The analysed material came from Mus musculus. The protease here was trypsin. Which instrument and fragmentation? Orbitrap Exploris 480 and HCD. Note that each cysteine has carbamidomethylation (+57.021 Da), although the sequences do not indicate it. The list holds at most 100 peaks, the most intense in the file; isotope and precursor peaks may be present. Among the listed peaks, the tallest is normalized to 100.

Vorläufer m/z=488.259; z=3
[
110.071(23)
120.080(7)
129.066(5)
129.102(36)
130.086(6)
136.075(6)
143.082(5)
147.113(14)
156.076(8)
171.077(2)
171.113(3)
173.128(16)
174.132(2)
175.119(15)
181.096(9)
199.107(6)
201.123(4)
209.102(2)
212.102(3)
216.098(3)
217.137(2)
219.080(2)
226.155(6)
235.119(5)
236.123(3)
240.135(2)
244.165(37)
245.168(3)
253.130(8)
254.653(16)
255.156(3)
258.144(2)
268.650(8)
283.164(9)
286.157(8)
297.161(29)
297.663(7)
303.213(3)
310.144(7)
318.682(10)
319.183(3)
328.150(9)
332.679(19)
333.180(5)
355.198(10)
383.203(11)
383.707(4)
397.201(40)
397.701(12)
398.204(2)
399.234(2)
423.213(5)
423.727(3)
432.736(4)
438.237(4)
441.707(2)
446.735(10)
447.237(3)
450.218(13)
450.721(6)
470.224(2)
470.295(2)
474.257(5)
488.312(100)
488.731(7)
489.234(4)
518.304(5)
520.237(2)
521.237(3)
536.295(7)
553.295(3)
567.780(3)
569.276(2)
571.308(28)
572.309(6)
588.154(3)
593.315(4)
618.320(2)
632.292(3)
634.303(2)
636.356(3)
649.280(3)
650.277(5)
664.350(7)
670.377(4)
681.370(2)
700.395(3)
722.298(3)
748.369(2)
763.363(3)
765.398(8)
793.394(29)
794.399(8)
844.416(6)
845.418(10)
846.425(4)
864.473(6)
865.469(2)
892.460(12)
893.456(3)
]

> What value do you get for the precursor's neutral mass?
From (m/z − 1.00728) × 3 we get 1461.755 Da.

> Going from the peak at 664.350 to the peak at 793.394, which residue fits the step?
The difference is 129.044, which corresponds to glutamate (E), residue mass 129.043.

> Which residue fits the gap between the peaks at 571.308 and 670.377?
Measured gap 99.069 versus residue mass 99.068: a match to valine (V).

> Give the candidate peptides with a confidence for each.
LREHGAEVPTEPK
Estimated confidence: 99%

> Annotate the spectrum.
imm(H)	110.071
internal GA	129.066
y1-H2O	129.102
y1-NH3	130.086
y1	147.113
internal PT-CO	171.113
internal PT-H2O	181.096
internal PT	199.107
y2-H2O	226.155
y2	244.165
y2 M+1	245.168
b4²⁺	268.650
y5²⁺	286.157
b5²⁺	297.161
b5²⁺ M+1	297.663
internal PTE	328.150
b6²⁺	332.679
b6²⁺ M+1	333.180
y3-H2O	355.198
b7²⁺	397.201
b7²⁺ M+1	397.701
b7²⁺ M+2	398.204
b3	399.234
internal REH	423.213
b8²⁺	446.735
b8²⁺ M+1	447.237
y4	474.257
b4	536.295
y5-H2O	553.295
y5	571.308
y5 M+1	572.309
b5	593.315
a6	636.356
b6	664.350
y6	670.377
a7	765.398
b7	793.394
b7 M+1	794.399
a8	864.473
a8 M+1	865.469
b8	892.460
b8 M+1	893.456

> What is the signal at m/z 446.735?
At m/z 446.735: b8²⁺, corresponding to the first 8 residues (LREHGAEV), charge 2+.

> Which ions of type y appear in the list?
y1, y2, y4, y5 and y6.

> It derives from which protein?
EH domain-binding protein 1-like protein 1 (Ehbp1l1, Q99MS7), residues 1356 to 1368.